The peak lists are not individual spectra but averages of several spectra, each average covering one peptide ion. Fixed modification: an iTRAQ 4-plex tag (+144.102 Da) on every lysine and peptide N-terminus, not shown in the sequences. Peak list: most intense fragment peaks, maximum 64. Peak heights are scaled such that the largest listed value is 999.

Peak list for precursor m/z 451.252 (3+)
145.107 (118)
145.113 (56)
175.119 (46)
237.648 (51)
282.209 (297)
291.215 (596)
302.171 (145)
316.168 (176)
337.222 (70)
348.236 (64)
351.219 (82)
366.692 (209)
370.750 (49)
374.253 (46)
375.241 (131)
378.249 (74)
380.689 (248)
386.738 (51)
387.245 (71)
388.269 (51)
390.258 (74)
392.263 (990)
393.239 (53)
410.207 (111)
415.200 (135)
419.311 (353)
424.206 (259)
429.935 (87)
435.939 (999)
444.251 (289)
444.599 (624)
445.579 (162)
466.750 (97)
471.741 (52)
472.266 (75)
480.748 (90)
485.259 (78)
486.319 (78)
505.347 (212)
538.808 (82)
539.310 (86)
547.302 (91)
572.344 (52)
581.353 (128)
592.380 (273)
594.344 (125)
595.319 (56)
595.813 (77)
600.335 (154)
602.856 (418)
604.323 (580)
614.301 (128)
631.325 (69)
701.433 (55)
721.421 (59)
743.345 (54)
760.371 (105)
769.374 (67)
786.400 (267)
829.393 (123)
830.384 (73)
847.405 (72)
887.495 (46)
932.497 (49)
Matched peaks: 392.263 [y2], 291.215 [y1], 592.380 [y4], 424.206 [b6(2+)], 380.689 [b5(2+)], 505.347 [y3], 316.168 [b4(2+)], 445.579 [prec-NH3(3+)], 302.171 [SLT internal], 415.200 [b6-H2O(2+)], 614.301 [b4-NH3], 829.393 [b6-H2O], 145.107 [intact tag], 760.371 [b5], 547.302 [y8(2+)], 480.748 [b7(2+)], 485.259 [b3-NH3], 830.384 [b6-NH3], 847.405 [b6], 631.325 [b4], 721.421 [y5], 743.345 [b5-NH3], 471.741 [b7-H2O(2+)], 374.253 [y2-H2O]
Match: NRSEESLTK
How sure: confident, 99%
PTMs: only the fixed ones | Elemental formula: C50[13C]6H98N16[15N]2O20 | Explained intensity: 41%

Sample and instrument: Sample origin: Plasmodium falciparum. Acquired with HCD fragmentation.